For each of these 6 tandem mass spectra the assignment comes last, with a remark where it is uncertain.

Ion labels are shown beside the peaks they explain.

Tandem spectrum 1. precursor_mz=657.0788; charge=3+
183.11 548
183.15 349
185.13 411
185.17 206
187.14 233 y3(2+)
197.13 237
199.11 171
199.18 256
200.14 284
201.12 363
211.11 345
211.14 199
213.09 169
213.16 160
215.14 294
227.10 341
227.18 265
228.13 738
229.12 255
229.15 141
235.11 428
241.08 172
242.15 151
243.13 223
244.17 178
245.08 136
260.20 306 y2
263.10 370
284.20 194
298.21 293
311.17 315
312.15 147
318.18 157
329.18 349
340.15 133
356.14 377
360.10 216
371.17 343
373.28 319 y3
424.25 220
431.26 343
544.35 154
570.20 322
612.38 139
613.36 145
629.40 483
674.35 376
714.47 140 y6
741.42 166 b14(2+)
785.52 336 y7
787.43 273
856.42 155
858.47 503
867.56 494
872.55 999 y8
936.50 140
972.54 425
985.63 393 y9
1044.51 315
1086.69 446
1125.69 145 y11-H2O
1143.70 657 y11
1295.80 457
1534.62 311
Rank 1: NQRALKLGTLSALDILIK at M+2, probability 90%
Explained intensity: 19%

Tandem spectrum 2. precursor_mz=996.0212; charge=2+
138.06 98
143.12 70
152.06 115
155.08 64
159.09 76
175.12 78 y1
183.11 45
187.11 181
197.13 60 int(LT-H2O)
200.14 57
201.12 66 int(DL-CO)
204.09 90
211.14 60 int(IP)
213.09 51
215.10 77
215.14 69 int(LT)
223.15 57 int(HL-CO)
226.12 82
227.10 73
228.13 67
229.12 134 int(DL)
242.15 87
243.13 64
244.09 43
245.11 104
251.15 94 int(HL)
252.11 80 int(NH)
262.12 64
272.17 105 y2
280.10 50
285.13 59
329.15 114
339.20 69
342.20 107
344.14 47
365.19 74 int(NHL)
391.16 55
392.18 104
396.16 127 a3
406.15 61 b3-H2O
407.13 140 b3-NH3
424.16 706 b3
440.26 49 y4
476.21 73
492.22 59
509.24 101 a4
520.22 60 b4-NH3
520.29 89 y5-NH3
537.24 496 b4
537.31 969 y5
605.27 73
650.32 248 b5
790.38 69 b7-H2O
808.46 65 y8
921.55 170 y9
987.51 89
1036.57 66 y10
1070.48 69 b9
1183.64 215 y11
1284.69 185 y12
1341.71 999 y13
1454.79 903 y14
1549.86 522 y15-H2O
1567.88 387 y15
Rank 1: (+57.02)-DNHLLGTFDLTGIPPAPR, probability 55%; alternatively DNH(+57.02)LLGTFDLTGIPPAPR, probability 15%; alternatively other, probability 30%

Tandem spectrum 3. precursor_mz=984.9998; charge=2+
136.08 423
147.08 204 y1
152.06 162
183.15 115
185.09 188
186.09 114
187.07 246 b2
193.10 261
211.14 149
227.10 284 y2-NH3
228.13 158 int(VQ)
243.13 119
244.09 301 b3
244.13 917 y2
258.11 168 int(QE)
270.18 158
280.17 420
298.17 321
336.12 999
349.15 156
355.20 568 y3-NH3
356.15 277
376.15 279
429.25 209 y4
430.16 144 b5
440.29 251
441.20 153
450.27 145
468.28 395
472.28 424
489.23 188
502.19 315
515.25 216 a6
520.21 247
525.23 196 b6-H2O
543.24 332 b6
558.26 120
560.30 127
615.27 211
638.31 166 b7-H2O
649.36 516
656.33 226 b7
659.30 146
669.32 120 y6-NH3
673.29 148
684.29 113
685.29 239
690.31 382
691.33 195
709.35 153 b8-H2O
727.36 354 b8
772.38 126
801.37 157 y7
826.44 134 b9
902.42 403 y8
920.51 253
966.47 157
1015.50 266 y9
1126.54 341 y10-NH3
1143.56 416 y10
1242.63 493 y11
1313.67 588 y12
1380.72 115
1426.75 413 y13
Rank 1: DAGEGLLAVQITDQEGKPQ, probability 99%
Explained intensity: 47% | Specificity: one end was not made by the enzyme

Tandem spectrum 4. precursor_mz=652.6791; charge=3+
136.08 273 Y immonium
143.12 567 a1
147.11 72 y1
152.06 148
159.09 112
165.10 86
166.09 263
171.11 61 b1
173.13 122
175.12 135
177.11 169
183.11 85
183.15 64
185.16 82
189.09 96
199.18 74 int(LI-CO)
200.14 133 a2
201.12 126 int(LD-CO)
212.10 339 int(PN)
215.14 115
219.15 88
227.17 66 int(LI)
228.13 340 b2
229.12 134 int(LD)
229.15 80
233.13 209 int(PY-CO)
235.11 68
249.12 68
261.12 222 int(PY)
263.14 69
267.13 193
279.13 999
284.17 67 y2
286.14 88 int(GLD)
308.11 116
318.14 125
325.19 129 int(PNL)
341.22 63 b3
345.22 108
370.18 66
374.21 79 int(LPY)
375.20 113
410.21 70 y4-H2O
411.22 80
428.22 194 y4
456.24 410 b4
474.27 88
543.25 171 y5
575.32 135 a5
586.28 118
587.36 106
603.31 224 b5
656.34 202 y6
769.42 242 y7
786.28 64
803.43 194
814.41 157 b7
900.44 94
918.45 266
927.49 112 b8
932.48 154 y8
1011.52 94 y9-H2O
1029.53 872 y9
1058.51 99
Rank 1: (+57.02)-LGLDFPNLPYLIDGSHK, probability 90%
Explained intensity: 57%

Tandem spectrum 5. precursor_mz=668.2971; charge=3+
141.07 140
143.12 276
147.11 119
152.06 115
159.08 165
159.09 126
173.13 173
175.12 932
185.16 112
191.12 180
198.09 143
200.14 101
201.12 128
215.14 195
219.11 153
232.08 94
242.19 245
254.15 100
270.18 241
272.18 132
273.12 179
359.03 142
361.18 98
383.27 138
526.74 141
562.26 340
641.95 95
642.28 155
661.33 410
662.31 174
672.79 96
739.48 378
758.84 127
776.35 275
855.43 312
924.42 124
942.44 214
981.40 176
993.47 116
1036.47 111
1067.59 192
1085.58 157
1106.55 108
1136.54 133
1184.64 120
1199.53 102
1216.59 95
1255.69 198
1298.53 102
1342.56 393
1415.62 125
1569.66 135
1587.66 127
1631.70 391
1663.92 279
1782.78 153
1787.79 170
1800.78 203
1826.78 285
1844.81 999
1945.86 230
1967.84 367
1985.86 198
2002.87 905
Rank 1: none found

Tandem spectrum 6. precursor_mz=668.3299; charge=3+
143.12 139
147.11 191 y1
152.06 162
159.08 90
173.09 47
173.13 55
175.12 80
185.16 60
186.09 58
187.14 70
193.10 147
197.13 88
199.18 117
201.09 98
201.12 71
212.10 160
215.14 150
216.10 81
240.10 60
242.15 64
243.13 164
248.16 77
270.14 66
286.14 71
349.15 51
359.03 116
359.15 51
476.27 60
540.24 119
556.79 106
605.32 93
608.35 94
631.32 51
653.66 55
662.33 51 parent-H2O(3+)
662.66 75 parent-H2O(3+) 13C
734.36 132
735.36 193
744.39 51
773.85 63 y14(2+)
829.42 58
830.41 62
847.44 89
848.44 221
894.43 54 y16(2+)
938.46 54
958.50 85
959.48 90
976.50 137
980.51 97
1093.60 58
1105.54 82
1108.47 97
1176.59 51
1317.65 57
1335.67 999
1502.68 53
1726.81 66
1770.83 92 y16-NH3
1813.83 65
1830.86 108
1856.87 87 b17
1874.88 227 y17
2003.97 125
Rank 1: KSQIFSTASDNQPTVTIK and a calcium ion in place of two protons (+37.947 Da), position not fixed by the fragments, probability 30%; alternatively AGSQGQAQGRVSSSADRQGR, probability 20%; alternatively other, probability 50%

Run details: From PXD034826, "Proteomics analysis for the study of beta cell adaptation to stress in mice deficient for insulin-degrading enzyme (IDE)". Sampled organism(s): Mus musculus. The protease used was trypsin. Acquisition instrument: timsTOF. Where isotope peaks gave a fragment's charge, it was converted to its singly charged m/z.